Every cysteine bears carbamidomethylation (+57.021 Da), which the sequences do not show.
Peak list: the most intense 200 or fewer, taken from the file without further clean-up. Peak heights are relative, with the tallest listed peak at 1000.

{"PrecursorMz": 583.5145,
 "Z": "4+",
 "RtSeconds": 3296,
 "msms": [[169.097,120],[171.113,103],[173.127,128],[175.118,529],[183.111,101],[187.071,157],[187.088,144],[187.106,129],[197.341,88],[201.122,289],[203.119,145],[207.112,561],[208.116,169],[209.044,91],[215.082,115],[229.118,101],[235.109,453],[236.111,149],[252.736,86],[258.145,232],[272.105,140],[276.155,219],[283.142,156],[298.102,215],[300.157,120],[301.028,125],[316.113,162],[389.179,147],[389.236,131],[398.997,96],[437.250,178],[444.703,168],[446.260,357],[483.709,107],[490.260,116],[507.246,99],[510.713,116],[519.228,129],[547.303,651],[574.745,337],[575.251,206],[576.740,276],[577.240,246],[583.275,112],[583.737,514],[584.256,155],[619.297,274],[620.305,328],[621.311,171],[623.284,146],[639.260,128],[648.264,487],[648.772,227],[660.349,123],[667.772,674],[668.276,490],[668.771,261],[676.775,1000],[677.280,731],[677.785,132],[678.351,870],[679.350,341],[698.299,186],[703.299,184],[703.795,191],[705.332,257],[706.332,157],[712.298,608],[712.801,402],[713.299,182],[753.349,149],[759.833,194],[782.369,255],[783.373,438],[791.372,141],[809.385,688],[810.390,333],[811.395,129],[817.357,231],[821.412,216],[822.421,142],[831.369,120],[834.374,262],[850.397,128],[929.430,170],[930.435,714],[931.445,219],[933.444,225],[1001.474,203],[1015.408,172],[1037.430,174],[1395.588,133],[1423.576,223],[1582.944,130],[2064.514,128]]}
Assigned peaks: 171.113 internal AV, 187.071 internal EG, 258.145 y2-H2O, 276.155 y2, 298.102 internal EEG-H2O, 316.113 internal EEG, 389.236 y3, 444.703 b8-H2O++, 446.260 y4, 490.260 y9++, 510.713 b9-NH3++, 519.228 b9++, 547.303 y5, 574.745 b10-H2O++, 575.251 b10-H2O++ iso1, 623.284 b5, 639.260 b11-H2O++, 648.264 b11++, 660.349 y6-H2O, 667.772 b12-H2O++, 668.276 b12-H2O++ iso1, 668.771 b12-H2O++ iso2, 676.775 b12++, 677.280 b12++ iso1, 677.785 b12++ iso2, 678.351 y6, 679.350 y6 iso1, 703.299 b13-H2O++, 703.795 b13-NH3++, 712.298 b13++, 712.801 b13++ iso1, 713.299 b13++ iso2, 791.372 y7-H2O, 809.385 y7, 810.390 y7 iso1, 811.395 y7 iso2, 831.369 b7-H2O, 1037.430 b9, 1395.588 a13, 1423.576 b13
Possible identities:
- EAHERPEGMEEGAVMMTGLEK - 99%
Modified residues: none; Theoretical neutral mass: 2330.0341 Da; Error: -2.2 ppm; Matched intensity: 52%; Cleavages seen: 11 of 20; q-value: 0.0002; Neutral mass: 2330.029 Da

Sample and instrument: Sample organism: Nitrospira moscoviensis. Experimental condition: run type: fraction series; strain: M-1; genome: NZ_CP011801.1; material: cells; medium: NOB mineral salts medium with nitrite; setting: membrane bioreactor, steady state; extract: soluble protein fraction, high pH reversed-phase fractionated; fraction: high pH fraction 3. The protease used was trypsin. Measurements were performed with Q Exactive as the instrument.